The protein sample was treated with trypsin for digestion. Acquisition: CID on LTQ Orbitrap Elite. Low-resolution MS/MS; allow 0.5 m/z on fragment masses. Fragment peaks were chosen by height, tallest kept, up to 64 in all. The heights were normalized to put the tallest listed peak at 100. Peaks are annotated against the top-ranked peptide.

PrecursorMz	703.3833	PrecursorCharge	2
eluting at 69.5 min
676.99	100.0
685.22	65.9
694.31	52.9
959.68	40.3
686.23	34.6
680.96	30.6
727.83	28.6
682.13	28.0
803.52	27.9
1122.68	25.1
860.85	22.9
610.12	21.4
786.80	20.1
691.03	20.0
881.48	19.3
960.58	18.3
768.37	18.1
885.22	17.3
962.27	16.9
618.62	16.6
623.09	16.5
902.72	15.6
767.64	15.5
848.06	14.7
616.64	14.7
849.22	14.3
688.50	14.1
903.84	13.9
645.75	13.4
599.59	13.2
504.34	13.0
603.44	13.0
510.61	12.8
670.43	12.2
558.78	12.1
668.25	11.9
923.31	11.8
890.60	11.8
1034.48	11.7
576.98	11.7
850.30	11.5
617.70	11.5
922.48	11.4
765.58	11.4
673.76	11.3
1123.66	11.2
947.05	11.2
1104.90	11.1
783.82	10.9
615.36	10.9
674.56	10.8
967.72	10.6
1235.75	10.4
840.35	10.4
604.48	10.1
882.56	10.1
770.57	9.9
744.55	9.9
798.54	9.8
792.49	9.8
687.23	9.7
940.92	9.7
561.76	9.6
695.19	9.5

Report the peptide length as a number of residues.
A total of 13 residues.

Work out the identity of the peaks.
688.50 [y6]; 803.52 [y7]; 959.68 [y9]; 1122.68 [y10]; 1235.75 [y11]; 618.62 [y11^2+]; 603.44 [b6]; 504.34 [y4 or b5]; 902.72 [y8 or b9]; 694.31 [prec-H2O^2+]; 960.58 [y9 13C]; 1123.66 [y10 13C]

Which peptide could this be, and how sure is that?
VALYGVDALIEDK
Estimated probability: 99%

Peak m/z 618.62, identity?
The peak at m/z 618.62 is y11^2+: the last 11 residues (LYGVDALIEDK), charge 2+.

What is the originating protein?
Formate acetyltransferase (plfB, A0AAX3H071), residues 177 to 189; number of other genes with the same peptide: 2.

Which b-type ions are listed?
b6.